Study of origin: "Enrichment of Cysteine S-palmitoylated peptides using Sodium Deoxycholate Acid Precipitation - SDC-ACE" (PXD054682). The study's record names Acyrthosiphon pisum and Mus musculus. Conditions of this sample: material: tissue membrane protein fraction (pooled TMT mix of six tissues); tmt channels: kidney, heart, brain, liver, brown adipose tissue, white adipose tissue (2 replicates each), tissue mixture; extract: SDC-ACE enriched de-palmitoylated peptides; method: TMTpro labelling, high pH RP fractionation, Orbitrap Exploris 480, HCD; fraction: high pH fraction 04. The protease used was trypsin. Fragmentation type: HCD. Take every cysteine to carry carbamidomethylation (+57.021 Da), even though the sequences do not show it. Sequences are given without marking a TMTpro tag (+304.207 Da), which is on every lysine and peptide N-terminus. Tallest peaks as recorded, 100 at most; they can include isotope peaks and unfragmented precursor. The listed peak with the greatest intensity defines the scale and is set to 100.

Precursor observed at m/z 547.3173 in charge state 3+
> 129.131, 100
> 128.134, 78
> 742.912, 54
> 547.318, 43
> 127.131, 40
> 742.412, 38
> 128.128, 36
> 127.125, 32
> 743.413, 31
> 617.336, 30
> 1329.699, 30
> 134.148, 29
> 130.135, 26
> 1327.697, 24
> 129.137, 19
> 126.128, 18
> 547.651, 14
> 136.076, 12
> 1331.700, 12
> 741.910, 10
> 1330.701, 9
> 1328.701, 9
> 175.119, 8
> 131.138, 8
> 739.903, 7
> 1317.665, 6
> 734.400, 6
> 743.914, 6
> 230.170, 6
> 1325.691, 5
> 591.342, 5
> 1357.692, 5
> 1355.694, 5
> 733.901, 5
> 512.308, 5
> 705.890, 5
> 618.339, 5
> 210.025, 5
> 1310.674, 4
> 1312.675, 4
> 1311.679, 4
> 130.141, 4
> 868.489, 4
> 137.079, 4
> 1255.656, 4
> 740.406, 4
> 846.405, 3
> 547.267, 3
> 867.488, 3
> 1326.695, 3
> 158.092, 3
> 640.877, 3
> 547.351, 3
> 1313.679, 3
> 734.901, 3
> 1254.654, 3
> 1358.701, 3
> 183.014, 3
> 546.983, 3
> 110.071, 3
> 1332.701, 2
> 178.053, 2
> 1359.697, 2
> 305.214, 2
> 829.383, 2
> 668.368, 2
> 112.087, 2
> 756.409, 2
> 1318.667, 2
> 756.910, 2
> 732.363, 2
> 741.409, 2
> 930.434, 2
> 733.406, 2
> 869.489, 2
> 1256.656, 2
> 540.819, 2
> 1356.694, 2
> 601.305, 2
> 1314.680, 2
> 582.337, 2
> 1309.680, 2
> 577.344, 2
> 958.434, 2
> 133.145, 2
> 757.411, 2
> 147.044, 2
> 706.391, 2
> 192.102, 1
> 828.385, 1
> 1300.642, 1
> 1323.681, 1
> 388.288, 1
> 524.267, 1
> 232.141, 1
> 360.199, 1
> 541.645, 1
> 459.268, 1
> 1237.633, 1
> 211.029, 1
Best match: GKNDGTVQGR (0.99)
PTMs: only the fixed ones
Calculated mass: 1638.9299 Da
Error: +0.1 ppm
Bond coverage: 8 of 9
Neutral mass: 1638.930 Da
Order not fixed by the main ion series: G1-K2
Ions assigned:
* 175.12 = y1
* 232.14 = y2
* 360.20 = y3
* 459.27 = y4
* 617.34 = y6
* 732.36 = y7
* 846.41 = y8
* 512.31 = b4^2+
* 540.82 = b5^2+
* 591.34 = b6^2+
* 640.88 = b7^2+
* 158.09 = y1-NH3
* 829.38 = y8-NH3
* 582.34 = b6-H2O^2+
* 541.65 = precursor-NH3^3+
* 547.32 = precursor^3+
* 112.09 = R-NH3 immonium
* 305.21 = tag ion
* 126.13 = tag reporter
* 127.13 = tag reporter
* 127.13 = tag reporter
* 128.13 = tag reporter
* 128.13 = tag reporter
* 129.13 = tag reporter
* 129.14 = tag reporter
* 130.14 = tag reporter
* 130.14 = tag reporter
* 131.14 = tag reporter
* 133.15 = tag reporter
* 134.15 = tag reporter
* 547.65 = precursor^3+ isotope
* 618.34 = y6 isotope